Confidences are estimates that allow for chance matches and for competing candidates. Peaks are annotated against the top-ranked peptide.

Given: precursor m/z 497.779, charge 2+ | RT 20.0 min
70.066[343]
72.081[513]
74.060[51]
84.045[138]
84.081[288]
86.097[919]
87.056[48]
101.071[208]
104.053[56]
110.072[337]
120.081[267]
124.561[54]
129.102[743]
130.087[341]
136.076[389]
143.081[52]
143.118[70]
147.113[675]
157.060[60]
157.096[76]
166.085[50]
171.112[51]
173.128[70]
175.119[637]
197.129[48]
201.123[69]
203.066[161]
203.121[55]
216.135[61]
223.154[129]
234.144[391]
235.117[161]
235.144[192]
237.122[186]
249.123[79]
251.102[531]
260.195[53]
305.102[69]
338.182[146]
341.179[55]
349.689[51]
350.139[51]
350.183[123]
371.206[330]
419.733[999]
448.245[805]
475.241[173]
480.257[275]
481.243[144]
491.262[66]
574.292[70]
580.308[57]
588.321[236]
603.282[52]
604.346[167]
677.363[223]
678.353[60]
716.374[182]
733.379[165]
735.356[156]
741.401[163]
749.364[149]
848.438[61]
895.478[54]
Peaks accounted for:
| m/z | ion |
|---|---|
| 147.113 | y1 |
| 260.195 | y2 |
| 491.262 | y4 |
| 604.346 | y5 |
| 741.401 | y6 |
| 371.206 | y6++ |
| 419.733 | y7++ |
| 895.478 | y8 |
| 448.245 | y8++ |
| 157.096 | b2 |
| 735.356 | b7 |
| 848.438 | b8 |
| 130.087 | y1-NH3 |
| 129.102 | a2 |
| 235.117 | int(PH) |
| 70.066 | P immonium |
| 72.081 | V immonium |
| 84.081 | K-NH3 immonium |
| 86.097 | L/I immonium |
| 110.072 | H immonium |
Peptide matches:
* VGPHIC[Carbamidomethyl]ALK [99%]
Mods: carbamidomethylation on C6
Chemical formula: C44H75N13O11S
Protein: Uridine 5'-monophosphate synthase (PSYICH_LOCUS11791, A0A9P0GGE8)
Organism: Psylliodes chrysocephalus
Measured neutral mass: 993.543 Da

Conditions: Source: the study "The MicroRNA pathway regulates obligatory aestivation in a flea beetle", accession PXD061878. Origin (species): Psylliodes chrysocephalus. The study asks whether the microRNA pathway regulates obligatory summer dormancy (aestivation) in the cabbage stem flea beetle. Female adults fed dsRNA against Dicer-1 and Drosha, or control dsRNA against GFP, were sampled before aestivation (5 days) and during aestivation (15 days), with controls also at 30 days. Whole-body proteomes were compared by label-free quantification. Sample conditions: material: whole body, adult females (pool of 4). Cleaved with trypsin. MS/MS on Q Exactive, fragmentation by HCD.